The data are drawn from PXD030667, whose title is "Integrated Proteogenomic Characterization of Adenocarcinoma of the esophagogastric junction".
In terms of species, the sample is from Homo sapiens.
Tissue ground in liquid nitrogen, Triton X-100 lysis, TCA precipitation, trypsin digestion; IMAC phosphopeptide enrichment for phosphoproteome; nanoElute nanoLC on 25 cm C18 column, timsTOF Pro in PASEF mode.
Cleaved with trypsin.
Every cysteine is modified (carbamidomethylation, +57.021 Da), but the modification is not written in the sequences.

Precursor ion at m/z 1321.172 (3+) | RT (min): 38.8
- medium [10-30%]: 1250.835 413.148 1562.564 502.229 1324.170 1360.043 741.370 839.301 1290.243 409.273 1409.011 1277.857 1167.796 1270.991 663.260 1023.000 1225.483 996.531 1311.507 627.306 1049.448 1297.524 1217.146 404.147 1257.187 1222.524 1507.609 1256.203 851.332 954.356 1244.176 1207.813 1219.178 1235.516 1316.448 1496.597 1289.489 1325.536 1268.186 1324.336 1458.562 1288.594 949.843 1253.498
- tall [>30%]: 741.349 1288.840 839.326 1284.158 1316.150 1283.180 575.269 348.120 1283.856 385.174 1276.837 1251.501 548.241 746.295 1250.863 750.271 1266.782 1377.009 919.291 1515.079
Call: M[+15.9949]AETVDTSEMVNGATEQRT[+79.9663]SSKES[+79.9663]S[+79.9663]PIPS[+79.9663]PTSDR, probability 15%; M[+15.9949]AETVDTSEMVNGAT[+79.9663]EQRTSSKES[+79.9663]S[+79.9663]PIPS[+79.9663]PTSDR, probability 15%; M[+15.9949]AETVDTSEMVNGAT[+79.9663]EQRTSS[+79.9663]KESS[+79.9663]PIPS[+79.9663]PTSDR, probability 5%; M[+15.9949]AETVDTSEMVNGATEQRT[+79.9663]SS[+79.9663]KESS[+79.9663]PIPS[+79.9663]PTSDR, probability 5%; anything else, probability 60%
The site of the modification is ambiguous.
Precursor neutral mass: 3960.494 Da
Peak labels (first sequence): b3 = 348.120, b5 = 548.241, y5 = 575.269, b6 = 663.260, y7-H3PO4 = 741.349, b7-H2O = 746.295, y7 = 839.326, b8 = 851.332, y9 = 1049.448, b22^2 = 1225.483